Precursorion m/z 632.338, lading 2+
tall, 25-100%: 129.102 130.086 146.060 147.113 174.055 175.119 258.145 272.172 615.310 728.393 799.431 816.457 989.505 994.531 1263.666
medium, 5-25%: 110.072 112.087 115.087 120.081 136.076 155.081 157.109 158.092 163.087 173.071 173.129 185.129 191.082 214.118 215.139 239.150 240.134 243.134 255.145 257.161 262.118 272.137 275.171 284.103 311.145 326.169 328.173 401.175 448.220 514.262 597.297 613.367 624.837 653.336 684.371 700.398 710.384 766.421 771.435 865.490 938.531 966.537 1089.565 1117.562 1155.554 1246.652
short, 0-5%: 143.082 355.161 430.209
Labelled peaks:
- 147.113: y1
- 275.171: y2
- 272.137: b2
- 401.175: b3
- 514.262: b4
- 615.310: b5
- 728.393: b6
- 799.431: b7
- 989.505: b8
- 1117.562: b9
- 129.102: y1-18
- 130.086: y1-17
- 257.161: y2-18
- 258.145: y2-17
- 448.220: y3-17
- 1089.565: y9-18
- 597.297: b5-18
- 710.384: b6-18
- 700.398: a6
- 771.435: a7
- 1263.666: precursor
- 112.087: imm R-17
ID: RDEITLAW[Trp->Kynurenin]QK
Confidence: 90%
Modifications: oxidation to kynurenine on W8
Chemical formula: C55H90N16O18
Intensity explained: 43%
Bonds covered: 8 of 9
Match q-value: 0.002
Precursor neutral mass: 1262.661 Da
Residues the ladder does not order: R1-D2

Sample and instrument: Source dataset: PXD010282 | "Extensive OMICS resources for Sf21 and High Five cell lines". Organisms in this study: Spodoptera frugiperda and Trichoplusia ni. Sample conditions: strain: Sf21; material: cells; extract: tryptic peptides, high pH reversed-phase prefractionated; method: MaxQuant Andromeda peak list, HCD FTMS. The enzyme used for digestion was trypsin. Note that fragments of known charge are reported as if singly charged.